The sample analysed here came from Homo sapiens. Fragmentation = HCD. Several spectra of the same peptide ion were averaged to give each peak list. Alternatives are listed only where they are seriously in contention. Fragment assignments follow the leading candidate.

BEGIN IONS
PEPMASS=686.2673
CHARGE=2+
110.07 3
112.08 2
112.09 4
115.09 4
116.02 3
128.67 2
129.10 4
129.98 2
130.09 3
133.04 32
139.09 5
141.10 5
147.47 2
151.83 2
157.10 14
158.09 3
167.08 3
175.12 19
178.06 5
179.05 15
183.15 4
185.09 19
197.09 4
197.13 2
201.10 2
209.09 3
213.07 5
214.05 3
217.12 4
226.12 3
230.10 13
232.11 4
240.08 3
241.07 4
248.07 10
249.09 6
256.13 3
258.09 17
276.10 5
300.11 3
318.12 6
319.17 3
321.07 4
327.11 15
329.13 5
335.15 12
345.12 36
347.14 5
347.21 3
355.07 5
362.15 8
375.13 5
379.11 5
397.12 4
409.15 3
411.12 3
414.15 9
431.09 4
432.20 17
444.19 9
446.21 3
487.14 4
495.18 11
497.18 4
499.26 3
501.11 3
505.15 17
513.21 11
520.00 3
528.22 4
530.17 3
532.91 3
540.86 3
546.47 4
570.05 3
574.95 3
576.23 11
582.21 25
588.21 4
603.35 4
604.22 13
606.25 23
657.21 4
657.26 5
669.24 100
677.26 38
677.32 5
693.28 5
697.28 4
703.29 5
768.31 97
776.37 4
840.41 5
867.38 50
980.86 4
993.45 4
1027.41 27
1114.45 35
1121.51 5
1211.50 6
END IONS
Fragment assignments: y1 at 175.12, y2 at 335.15, y3 at 495.18, y4 at 582.21, y5 at 669.24, y6 at 768.31, y7 at 867.38, y8 at 1027.41, y9 at 1114.45, y10 at 1211.50, y10^2+ at 606.25, b2 at 258.09, b3 at 345.12, b4 at 505.15, b5 at 604.22, b6 at 703.29, y1-NH3 at 158.09, y2-NH3 at 318.12, b2-H2O at 240.08, b3-H2O at 327.11, b4-H2O at 487.14, a1 at 133.04, a2 at 230.10, a5 at 576.23, p-H2O^2+ at 677.26, internal PS-CO at 157.10, internal PS-H2O at 167.08, internal PS at 185.09, internal SC[Carbamidomethyl] at 248.07, internal C[Carbamidomethyl]C[Carbamidomethyl] at 321.07, internal SC[Carbamidomethyl]V-H2O at 329.13, internal SC[Carbamidomethyl]V at 347.14, internal PSC[Carbamidomethyl]V at 444.19, internal SC[Carbamidomethyl]VV at 446.21, immonium R-NH3 at 112.09
Assignment: C[Carbamidomethyl]PSC[Carbamidomethyl]VVSSC[Carbamidomethyl]C[Carbamidomethyl]R, 99%
Modifications: carbamidomethylation on C1, carbamidomethylation on C4, carbamidomethylation on C9 and carbamidomethylation on C10
Matched intensity: 71%
Bond coverage: 10 of 10
From protein: Keratin-associated protein 4-1 (KRTAP4-1, Q9BYQ7)
Residues: 36-46
Species: Homo sapiens
Residues the ladder does not order: none